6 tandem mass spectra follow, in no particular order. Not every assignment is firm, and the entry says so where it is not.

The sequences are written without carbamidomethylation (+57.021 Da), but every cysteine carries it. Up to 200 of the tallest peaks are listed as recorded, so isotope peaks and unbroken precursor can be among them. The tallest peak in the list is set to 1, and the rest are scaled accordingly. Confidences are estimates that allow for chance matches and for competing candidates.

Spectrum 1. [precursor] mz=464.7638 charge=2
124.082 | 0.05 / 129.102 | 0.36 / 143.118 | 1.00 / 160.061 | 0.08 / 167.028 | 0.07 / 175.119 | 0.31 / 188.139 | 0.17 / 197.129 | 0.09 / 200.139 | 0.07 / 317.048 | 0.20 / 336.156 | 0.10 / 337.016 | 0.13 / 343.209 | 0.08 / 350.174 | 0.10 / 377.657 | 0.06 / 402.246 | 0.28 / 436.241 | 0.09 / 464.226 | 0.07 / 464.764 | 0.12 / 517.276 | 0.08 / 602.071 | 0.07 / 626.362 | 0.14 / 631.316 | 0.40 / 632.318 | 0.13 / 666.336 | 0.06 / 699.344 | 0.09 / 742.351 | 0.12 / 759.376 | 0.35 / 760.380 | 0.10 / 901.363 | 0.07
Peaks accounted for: no ion series assigned
ID: no confident match

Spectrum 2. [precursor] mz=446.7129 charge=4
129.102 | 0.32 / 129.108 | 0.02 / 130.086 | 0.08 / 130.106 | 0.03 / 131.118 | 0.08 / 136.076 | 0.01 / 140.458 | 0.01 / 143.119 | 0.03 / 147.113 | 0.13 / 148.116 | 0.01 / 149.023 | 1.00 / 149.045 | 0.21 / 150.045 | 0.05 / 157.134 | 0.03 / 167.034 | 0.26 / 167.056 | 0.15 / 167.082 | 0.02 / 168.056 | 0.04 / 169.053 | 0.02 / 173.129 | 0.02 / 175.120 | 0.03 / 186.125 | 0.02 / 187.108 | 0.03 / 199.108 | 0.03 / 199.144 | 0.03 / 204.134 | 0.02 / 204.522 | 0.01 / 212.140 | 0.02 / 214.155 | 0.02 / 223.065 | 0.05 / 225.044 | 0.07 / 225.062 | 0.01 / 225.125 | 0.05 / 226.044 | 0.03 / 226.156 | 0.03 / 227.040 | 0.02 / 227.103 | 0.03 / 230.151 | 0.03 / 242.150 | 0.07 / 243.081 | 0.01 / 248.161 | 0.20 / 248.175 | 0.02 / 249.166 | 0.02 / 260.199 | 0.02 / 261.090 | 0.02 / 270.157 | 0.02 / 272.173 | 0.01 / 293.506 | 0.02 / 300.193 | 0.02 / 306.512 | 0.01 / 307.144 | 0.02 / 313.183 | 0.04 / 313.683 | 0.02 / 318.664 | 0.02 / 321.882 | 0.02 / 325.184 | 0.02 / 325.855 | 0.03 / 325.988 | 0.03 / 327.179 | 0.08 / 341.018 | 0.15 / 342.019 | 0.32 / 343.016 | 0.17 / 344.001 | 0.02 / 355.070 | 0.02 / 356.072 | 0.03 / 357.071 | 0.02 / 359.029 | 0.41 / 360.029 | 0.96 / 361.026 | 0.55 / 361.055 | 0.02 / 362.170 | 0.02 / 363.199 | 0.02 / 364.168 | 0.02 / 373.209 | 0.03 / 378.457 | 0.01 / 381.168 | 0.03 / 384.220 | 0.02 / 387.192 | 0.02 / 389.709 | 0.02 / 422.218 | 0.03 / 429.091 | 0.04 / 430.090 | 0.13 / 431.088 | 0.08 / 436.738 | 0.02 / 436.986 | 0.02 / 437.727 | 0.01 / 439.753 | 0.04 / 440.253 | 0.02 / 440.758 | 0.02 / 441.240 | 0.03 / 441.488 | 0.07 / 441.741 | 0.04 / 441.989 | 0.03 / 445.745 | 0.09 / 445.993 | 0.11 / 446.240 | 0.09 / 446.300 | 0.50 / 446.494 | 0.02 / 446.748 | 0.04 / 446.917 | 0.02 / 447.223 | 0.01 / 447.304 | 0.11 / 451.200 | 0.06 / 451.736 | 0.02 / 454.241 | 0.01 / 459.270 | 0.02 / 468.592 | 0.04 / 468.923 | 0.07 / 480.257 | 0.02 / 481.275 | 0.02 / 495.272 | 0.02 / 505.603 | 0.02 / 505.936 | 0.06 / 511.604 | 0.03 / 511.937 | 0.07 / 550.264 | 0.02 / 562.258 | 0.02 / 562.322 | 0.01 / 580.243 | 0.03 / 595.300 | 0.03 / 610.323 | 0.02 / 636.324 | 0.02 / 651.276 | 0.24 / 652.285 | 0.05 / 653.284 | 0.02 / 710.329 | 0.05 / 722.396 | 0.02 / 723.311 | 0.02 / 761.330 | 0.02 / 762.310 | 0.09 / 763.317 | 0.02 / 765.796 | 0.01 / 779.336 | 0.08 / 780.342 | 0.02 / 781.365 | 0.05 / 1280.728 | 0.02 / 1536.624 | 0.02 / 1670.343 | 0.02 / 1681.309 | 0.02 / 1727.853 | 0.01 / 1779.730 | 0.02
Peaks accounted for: no ion series assigned
ID: none found

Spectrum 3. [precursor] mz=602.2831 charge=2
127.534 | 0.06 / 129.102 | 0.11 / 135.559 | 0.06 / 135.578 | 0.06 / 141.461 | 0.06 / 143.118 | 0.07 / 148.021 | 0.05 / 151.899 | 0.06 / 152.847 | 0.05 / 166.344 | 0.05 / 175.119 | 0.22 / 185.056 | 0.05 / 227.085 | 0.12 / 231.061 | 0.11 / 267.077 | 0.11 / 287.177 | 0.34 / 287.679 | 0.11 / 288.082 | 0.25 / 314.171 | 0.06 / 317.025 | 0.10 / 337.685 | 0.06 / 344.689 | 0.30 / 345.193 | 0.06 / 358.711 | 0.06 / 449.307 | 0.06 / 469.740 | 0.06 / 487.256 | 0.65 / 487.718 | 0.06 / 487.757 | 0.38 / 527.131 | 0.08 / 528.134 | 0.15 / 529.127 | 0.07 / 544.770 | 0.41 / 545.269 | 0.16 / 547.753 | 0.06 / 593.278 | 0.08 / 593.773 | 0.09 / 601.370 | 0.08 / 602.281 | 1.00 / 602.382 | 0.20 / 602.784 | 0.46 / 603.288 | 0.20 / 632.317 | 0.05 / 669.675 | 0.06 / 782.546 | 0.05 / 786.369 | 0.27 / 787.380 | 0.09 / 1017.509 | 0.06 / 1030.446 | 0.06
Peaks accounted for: no ion series assigned
ID: unassigned

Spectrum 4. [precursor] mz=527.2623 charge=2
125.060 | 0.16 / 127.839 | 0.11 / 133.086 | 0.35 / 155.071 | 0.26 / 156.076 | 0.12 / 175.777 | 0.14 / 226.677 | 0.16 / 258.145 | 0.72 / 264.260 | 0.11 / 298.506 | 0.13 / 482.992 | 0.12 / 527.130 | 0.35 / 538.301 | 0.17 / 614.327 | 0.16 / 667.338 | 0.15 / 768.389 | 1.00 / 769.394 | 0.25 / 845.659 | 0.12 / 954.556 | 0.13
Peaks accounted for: 538.30 = y4; 667.34 = y5 +E; 258.15 = b2 +EK
ID: EKEEYISR 70%

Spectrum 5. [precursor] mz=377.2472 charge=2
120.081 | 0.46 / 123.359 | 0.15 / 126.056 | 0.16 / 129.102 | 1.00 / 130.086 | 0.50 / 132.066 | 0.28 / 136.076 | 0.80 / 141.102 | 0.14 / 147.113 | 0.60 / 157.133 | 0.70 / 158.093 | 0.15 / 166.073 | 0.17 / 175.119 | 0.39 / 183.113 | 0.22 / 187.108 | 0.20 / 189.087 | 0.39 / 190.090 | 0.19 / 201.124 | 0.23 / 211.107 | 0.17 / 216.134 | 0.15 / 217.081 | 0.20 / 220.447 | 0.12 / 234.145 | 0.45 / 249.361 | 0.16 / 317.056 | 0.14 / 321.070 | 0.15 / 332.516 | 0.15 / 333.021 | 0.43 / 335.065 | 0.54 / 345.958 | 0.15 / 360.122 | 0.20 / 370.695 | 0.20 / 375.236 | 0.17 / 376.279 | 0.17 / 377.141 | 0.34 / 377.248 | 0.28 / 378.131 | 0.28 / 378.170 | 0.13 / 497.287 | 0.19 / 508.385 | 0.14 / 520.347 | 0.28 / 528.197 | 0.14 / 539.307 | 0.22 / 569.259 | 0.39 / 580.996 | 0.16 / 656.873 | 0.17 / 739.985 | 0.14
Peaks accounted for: no ion series assigned
ID: no peptide assigned

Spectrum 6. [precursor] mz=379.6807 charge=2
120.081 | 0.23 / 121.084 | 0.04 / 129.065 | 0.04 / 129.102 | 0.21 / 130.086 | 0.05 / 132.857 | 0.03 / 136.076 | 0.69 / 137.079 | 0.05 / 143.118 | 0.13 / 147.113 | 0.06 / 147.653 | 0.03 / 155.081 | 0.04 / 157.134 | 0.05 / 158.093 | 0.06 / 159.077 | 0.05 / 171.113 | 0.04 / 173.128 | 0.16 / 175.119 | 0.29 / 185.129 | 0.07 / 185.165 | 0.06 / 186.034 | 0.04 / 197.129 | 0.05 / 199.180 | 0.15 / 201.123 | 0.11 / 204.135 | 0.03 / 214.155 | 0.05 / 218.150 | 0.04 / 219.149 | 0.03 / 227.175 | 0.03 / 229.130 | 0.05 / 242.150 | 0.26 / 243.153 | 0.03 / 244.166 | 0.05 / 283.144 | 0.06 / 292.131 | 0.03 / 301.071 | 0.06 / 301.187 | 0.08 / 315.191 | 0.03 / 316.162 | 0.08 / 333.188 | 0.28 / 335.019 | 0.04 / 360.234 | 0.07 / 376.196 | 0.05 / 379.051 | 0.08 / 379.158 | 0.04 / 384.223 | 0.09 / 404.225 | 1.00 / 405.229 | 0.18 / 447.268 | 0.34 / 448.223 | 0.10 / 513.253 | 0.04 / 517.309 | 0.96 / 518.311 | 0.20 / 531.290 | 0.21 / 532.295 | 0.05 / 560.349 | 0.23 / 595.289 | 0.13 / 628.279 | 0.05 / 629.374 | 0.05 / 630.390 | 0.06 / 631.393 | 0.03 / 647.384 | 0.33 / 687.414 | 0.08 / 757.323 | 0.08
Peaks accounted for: no ion series assigned
ID: unknown

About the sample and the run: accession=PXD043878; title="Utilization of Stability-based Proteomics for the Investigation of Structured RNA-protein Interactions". Organism of origin: Homo sapiens. Recorded for this sample: strain: LNCaP; material: nuclear lysate. Proteins were cut into peptides with trypsin. Data were collected with HCD fragmentation on Orbitrap Exploris 480.